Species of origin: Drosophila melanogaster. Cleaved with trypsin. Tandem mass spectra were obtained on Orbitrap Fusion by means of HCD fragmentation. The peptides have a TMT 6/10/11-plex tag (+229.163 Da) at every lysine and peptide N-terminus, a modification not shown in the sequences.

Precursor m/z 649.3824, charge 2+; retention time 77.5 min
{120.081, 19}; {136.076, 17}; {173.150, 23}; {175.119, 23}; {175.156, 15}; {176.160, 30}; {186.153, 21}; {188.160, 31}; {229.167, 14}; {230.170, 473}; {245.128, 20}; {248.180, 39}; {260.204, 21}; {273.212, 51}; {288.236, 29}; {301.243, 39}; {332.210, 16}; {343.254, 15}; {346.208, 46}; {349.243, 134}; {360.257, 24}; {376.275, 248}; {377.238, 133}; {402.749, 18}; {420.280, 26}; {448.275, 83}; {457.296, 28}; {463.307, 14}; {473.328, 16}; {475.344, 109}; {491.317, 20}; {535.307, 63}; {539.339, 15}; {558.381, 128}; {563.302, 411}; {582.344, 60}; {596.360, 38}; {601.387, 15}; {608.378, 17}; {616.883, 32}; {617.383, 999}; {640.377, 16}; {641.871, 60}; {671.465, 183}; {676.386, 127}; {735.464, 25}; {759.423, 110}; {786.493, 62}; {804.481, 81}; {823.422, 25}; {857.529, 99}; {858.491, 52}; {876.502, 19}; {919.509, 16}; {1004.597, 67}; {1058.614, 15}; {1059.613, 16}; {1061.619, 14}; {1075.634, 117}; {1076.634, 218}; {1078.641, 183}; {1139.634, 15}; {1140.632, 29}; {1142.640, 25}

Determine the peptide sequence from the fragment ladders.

The precursor at m/z 649.3824 with charge 2+ has a neutral mass of 1296.750 Da.

y series (read from the C-terminus; start 19.018, water plus a proton):
y1 376.275: +357.257 = K(+229.16)
y2 475.344: +99.069 = V
y4 735.464: +260.120 = possibly L/I + M(+15.99), or P + Y (order not shown)
Delta (MH+ - last y): 562.29 = possibly F + W, or M(+15.99) + W, after taking off the terminal +229.16 (order not shown)

With a proton (1.007) as the starting point, the b ladder from the N-terminus reads:
b1 377.238: +376.231 = F with the terminal +229.16
b2 448.275: +71.037 = A
b3 563.302: +115.027 = D
b4 676.386: +113.084 = L/I
b5 823.422: +147.036 = M(+15.99)
Difference between MH+ less water and the last b ion: 456.32 = possibly K(+229.16) + V (order not shown)

Record: peptide FADLM(+15.99)VK, matched; mass 1296.752 Da, calculated. Note that the steps do not separate L from I.

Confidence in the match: 99%
Ions assigned: imm(F) 120.081; whole tag 230.170; a1 349.243; y1 376.275; b1 377.238; a2 420.280; b2 448.275; y2 475.344; a3 535.307; y3-CH4SO 558.381; b3 563.302; prec-CH4SO²⁺ 617.383; prec-H2O²⁺ 640.377; y4-CH4SO 671.465; b4 676.386; y4 735.464; b5-CH4SO 759.423; y5-CH4SO 786.493; b5 823.422; y6-CH4SO 857.529; b6-CH4SO 858.491